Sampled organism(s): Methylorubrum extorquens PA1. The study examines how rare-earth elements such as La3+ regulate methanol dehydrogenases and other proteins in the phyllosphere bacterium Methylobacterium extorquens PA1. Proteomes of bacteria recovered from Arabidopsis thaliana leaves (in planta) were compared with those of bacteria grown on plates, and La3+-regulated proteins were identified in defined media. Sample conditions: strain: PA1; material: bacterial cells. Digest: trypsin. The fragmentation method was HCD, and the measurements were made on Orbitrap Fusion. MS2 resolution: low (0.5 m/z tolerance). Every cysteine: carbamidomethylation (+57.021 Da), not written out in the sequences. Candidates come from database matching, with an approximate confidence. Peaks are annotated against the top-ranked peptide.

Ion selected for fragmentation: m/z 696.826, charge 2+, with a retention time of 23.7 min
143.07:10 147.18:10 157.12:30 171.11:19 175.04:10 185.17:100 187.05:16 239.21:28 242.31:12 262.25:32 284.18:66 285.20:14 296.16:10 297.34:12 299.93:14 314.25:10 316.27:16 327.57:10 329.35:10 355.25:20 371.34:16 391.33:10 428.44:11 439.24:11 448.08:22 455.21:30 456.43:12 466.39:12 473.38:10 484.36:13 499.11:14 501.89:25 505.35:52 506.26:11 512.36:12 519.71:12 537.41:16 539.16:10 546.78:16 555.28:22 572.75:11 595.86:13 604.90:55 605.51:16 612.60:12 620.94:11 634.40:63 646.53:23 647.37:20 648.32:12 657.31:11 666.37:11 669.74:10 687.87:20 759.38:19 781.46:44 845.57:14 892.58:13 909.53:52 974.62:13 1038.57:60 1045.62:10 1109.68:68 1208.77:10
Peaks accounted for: 175.04: y1, 262.25: y2, 391.33: y3, 448.08: y4, 505.35: y5, 634.40: y6, 781.46: y7, 909.53: y8, 1038.57: y9, 1109.68: y10, 555.28: y10^2+, 1208.77: y11, 604.90: y11^2+, 185.17: b2, 284.18: b3, 355.25: b4, 484.36: b5, 612.60: b6, 759.38: b7, 466.39: b5-H2O, 157.12: a2 or y1-H2O, 687.87: parent-H2O^2+, 506.26: y5 M+1
Possible sequences:
  LAVAEQM(ox)EGGESR: very high
Modified residues: oxidation on M7
Elemental formula: C55H93N17O23S
Calculated mass: 1391.6351 Da
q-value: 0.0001
Measured neutral mass: 1391.637 Da